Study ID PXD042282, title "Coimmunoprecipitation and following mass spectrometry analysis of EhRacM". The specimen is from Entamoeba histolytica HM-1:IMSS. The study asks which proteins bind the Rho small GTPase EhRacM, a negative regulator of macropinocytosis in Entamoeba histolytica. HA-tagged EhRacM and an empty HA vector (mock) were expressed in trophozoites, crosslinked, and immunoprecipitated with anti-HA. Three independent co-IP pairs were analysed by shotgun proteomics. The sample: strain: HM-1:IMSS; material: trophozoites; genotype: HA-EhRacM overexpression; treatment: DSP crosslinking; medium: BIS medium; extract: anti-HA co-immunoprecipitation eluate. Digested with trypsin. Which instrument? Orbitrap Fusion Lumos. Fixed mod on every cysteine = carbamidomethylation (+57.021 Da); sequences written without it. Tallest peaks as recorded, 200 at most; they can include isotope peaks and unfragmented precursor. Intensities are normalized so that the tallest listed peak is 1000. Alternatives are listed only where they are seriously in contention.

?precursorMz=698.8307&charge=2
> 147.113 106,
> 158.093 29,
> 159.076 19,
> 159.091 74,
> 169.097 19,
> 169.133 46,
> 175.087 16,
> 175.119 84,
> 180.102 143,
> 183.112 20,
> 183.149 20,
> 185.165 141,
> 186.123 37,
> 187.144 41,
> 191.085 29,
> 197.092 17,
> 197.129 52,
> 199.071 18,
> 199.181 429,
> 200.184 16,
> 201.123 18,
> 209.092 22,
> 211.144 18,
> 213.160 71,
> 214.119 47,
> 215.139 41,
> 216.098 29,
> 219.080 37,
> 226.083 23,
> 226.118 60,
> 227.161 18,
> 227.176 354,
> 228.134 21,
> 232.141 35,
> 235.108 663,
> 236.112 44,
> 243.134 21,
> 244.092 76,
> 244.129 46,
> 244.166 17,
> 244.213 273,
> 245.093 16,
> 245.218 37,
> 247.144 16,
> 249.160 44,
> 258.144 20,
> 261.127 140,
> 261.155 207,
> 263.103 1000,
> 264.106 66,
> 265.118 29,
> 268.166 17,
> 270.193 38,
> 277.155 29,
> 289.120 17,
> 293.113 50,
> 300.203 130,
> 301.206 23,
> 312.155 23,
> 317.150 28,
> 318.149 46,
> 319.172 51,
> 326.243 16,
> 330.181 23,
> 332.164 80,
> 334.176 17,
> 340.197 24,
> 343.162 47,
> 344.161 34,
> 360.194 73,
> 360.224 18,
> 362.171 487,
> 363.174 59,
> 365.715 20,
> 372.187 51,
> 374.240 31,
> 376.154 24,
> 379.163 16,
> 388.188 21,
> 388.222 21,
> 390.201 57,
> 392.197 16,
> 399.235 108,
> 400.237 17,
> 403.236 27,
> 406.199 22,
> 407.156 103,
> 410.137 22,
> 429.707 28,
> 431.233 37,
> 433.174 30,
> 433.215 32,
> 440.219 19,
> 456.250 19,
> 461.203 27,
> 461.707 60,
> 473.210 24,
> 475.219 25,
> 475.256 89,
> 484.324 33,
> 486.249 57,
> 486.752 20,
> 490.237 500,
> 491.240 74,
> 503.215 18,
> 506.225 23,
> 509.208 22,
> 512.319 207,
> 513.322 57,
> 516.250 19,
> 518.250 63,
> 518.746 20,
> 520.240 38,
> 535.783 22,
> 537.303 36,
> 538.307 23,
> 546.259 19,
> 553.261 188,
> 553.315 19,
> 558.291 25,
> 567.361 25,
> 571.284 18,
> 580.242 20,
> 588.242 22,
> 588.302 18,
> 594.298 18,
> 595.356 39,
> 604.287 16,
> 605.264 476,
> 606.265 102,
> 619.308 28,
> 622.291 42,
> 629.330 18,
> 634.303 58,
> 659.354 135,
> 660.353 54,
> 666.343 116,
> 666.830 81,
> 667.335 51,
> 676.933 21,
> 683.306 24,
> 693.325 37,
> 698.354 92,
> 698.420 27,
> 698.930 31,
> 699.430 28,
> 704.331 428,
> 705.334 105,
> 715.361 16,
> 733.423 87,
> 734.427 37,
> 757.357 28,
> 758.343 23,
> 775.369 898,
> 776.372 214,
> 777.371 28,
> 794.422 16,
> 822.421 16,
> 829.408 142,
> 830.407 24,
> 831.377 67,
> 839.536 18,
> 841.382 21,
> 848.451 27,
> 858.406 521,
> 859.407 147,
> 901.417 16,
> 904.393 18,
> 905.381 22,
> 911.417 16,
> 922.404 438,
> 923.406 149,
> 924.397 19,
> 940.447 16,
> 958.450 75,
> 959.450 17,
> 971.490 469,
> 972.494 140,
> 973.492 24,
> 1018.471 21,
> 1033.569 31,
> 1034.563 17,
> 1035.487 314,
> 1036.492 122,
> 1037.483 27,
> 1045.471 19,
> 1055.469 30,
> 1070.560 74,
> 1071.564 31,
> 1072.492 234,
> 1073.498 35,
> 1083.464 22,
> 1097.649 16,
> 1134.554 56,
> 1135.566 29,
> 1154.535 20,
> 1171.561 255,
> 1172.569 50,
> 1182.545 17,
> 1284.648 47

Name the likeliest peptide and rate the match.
{"DFVLM[Oxidation]AVDGNSGR": "99%"}

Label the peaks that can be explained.
y1-NH3	158.09
y1	175.12
internal VL-CO	185.17
internal M[Oxidation]A-CO	191.09
internal VL	213.16
internal M[Oxidation]A	219.08
y2	232.14
a2	235.11
a2 iso1	236.11
internal FV	247.14
internal LM[Oxidation]	261.13
b2	263.10
b2 iso1	264.11
internal M[Oxidation]AV	318.15
y3	319.17
internal LM[Oxidation]A	332.16
a3	334.18
internal AVDG	343.16
b3-H2O	344.16
internal VLM[Oxidation]	360.19
b3	362.17
b3 iso1	363.17
y8 2+	388.19
y9-CH4SO 2+	429.71
internal VLM[Oxidation]A	431.23
internal M[Oxidation]AVD	433.17
y4	433.22
y9 2+	461.71
y5-NH3	473.21
b4	475.26
y10-CH4SO 2+	486.25
y10-CH4SO 2+ iso1	486.75
y5	490.24
y5 iso1	491.24
y10 2+	518.25
b5-CH4SO	558.29
y6-NH3	588.24
a5	594.30
y6	605.26
y6 iso1	606.27
b5	622.29
b6-CH4SO	629.33
p-CH4SO 2+	666.83
p-CH4SO 2+ iso1	667.34
b6	693.33
y7	704.33
y7 iso1	705.33
y8-H2O	757.36
y8-NH3	758.34
y8	775.37
y8 iso1	776.37
y8 iso2	777.37
y9-CH4SO	858.41
y9-CH4SO iso1	859.41
y9-H2O	904.39
y9-NH3	905.38
y9	922.40
y9 iso1	923.41
y10-CH4SO	971.49
y10-CH4SO iso1	972.49
y10-CH4SO iso2	973.49
y10-NH3	1018.47
y10	1035.49
y10 iso1	1036.49
y11-CH4SO	1070.56
y11-CH4SO iso1	1071.56
y11	1134.55
y11 iso1	1135.57
Another precursor seems to contribute: ILVNEYLYENK [z=2] - y1 147.11, b2 227.18, y2 261.16, b3 326.24, y3 390.20, y4 553.26, y5 666.34, y6 829.41, y7 958.45, y8 1072.49, y9 1171.56, y10 1284.65